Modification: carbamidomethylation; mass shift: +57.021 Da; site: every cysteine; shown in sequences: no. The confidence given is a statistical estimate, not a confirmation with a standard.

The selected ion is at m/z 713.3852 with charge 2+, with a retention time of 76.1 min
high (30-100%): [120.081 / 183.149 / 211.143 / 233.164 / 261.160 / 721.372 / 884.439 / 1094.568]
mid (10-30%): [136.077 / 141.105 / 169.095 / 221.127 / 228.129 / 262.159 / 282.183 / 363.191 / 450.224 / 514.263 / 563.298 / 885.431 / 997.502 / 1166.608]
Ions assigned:
233.164 a2
120.081 immonium F
183.149 internal PI-CO
261.160 b2
884.439 y8
721.372 y7
211.143 internal PI
1094.568 y10
450.224 y4
563.298 y5
169.095 internal AP
363.191 y3
997.502 y9
282.183 internal API
136.077 immonium Y
Proposed sequence: LFAPIYSALSSEK 99%
Modifications: none
Theoretical neutral mass: 1424.7551 Da
Mass error: +0.5 ppm
Matched intensity: 86%
From protein: Immunoglobulin A1 protease (iga, Q59947)
Protein's organism: Streptococcus pneumoniae
Neutral mass: 1424.756 Da
Residues the ladder does not order: L1-F2, S7-A8, S11-K13

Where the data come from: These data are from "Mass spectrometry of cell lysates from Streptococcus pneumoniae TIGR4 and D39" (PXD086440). Species listed for the study: Streptococcus pneumoniae TIGR4 and Streptococcus pneumoniae D39. Sample details: strain: D39; genotype: wild type; material: cell lysate; extract: size-exclusion fractions 4-5, >10 kDa, SDS-PAGE band. The digesting enzyme was trypsin. Tandem mass spectra were obtained on Q Exactive HF.